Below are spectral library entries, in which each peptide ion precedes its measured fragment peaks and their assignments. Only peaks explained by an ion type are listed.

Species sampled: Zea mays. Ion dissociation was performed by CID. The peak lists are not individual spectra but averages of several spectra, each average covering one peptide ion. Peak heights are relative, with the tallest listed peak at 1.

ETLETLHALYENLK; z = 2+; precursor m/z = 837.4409
(326.163 0.24) = b3-18
(473.212 0.20) = b4
(503.275 0.20) = y4
(556.250 0.24) = b5-18
(574.264 0.26) = b5
(666.339 0.58) = y5
(669.337 0.47) = b6-18
(707.839 0.08) = b12(2+)
(722.386 0.44) = y12(2+)
(779.415 0.29) = y6
(824.406 0.33) = b7
(850.455 0.58) = y7
(895.441 0.32) = b8
(987.513 1.00) = y8
(1008.524 0.22) = b9
(1100.601 0.21) = y9
(1101.588 0.12) = y9 isotope
(1143.591 0.08) = a10
(1171.580 0.10) = b10
(1201.642 0.17) = y10
(1330.682 0.11) = y11
(1331.693 0.13) = y11 isotope
(1396.655 0.03) = b12-18
Estimated confidence: 99%

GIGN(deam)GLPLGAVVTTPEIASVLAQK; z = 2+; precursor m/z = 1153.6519
(346.202 0.14) = y3
(459.285 0.24) = y4
(485.264 0.32) = a6
(495.249 0.22) = b6-18
(513.259 0.56) = b6
(537.331 0.14) = int(PLGAVV)
(610.310 0.14) = b7
(645.385 0.19) = y6
(716.418 0.22) = y7
(780.413 0.24) = b9
(829.502 0.14) = y8
(851.450 0.44) = b10
(897.511 1.00) = y18(2+)
(950.517 0.48) = b11
(982.560 0.15) = y20(2+)
(1049.585 0.35) = b12
(1055.595 0.52) = y10
(1144.631 0.21) = p-18(2+)
(1150.634 0.16) = b13
(1251.676 0.17) = b14
(1257.690 0.24) = y12
(1356.757 0.17) = y13
Estimated confidence: 99%

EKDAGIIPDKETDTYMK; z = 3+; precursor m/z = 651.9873
(501.231 0.25) = b5
(589.799 0.17) = b11-18(2+)
(596.300 0.37) = b6-18
(605.275 0.17) = y10-18(2+)
(608.964 0.17) = y16(3+)
(614.279 0.76) = y10(2+)
(614.308 0.51) = b6
(645.968 1.00) = p-18(3+)
(646.315 0.80) = p-17(3+)
(670.813 0.43) = y11(2+)
(709.378 0.50) = b7-18
(746.867 0.19) = y13-18(2+)
(757.365 0.34) = b14(2+)
(791.389 0.49) = y14(2+)
(838.895 0.17) = b15(2+)
(848.894 0.49) = y15(2+)
(887.370 0.32) = y7
(1015.467 0.21) = y8
(1227.540 0.38) = y10
Estimated confidence: 99%

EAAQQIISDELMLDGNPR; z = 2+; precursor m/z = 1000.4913
(272.166 0.20) = y2
(382.165 0.09) = b4-18
(386.208 0.08) = y3
(400.176 0.21) = b4
(443.228 0.24) = y4
(510.222 0.22) = b5-18
(528.233 0.50) = b5
(613.320 0.15) = a6
(623.305 0.37) = b6-18
(641.315 1.00) = b6
(671.338 0.54) = y6
(736.389 0.21) = b7-18
(737.381 0.18) = b7-18 isotope
(754.398 0.72) = b7
(823.422 0.09) = b8-18
(841.429 0.17) = b8
(864.922 0.15) = y15(2+)
(900.438 0.12) = y16(2+)
(915.459 0.21) = y8
(956.456 0.10) = b9
(991.479 0.24) = p-18(2+)
(1044.500 0.16) = y9
(1085.497 0.11) = b10
(1159.526 0.17) = y10
(1198.576 0.12) = b11
(1246.558 0.51) = y11
(1359.639 0.26) = y12
Estimated confidence: 99%